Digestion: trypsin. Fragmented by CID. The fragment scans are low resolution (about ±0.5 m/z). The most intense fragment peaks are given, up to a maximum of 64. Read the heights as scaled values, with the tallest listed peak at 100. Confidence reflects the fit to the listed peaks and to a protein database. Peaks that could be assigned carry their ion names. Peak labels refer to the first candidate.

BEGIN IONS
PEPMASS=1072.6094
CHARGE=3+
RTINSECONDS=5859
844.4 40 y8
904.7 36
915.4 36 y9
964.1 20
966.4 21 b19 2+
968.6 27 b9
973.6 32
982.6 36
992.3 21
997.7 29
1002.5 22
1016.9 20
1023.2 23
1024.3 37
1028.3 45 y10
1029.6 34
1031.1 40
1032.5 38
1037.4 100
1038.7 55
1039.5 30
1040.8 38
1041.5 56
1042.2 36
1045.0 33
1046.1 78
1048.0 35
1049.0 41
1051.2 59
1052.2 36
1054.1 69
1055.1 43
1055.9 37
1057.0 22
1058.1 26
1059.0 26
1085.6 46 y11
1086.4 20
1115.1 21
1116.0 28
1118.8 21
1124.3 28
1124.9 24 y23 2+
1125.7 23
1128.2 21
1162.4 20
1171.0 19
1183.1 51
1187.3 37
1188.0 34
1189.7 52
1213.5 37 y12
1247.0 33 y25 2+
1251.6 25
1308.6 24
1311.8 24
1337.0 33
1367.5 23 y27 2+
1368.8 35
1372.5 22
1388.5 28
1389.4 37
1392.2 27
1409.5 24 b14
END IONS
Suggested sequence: LLAALLEDEGGNGRPLLQAAKGLAGAVSELLR
Certainty: high
Mods: none
Monoisotopic mass: 3214.8038 Da
Precursor error: +0.8 ppm
Neutral mass: 3214.806 Da
Residues the ladder does not order: L1-L5, L6-E7, D8-E9, G10-R14, P15-A19, G25-R32